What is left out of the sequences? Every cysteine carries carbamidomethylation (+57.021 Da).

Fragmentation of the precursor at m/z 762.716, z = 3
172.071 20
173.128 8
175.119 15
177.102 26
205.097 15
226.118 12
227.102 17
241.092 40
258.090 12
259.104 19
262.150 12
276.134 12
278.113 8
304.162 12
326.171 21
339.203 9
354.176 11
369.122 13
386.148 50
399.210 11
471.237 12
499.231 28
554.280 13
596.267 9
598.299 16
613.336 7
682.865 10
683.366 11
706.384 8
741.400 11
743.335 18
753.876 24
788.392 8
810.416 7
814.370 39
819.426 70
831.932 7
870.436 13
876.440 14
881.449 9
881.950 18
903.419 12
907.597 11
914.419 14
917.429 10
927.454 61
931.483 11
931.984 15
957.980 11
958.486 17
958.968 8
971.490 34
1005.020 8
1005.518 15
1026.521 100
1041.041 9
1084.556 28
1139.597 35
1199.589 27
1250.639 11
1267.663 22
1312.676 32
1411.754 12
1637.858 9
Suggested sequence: NGSIYNPEVLDITEQTLHSR
Chance of being right: 99%
Could also be: none
Elemental formula: C98H156N28O35; Intensity explained: 39%; Backbone bonds with an ion: 16 of 19; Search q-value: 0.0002; Precursor neutral mass: 2285.126 Da; Specificity: one end was not made by the enzyme; Residues the ladder does not order: N1-G2, P7-E8, T16-L17
Peak assignments:
172.071	b2
175.119	y1
241.092	b3-H2O
259.104	b3
262.150	y2
326.171	int PEV
354.176	b4-H2O
399.210	y3
554.280	int PEVLD
613.336	y5
706.384	y12^2
741.400	y6
810.416	y14-H2O^2
819.426	y14^2
870.436	y7
876.440	y15^2
957.980	y16^2
958.486	y16^2+i
971.490	y8
1005.518	y17-H2O^2
1084.556	y9
1199.589	y10
1312.676	y11
1411.754	y12
1637.858	y14

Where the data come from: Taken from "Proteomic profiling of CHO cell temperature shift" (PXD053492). The sample under study is from Cricetulus griseus. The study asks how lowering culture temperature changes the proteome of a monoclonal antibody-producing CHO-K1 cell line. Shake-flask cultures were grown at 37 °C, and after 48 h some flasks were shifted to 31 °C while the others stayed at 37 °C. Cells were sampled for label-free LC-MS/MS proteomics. Recorded for this sample: strain: CHO-K1 (monoclonal antibody producing); material: cells; medium: SFM-II; treatment: 37 °C (no shift). Digestion was done with trypsin. MS/MS on Orbitrap Eclipse, fragmentation by HCD.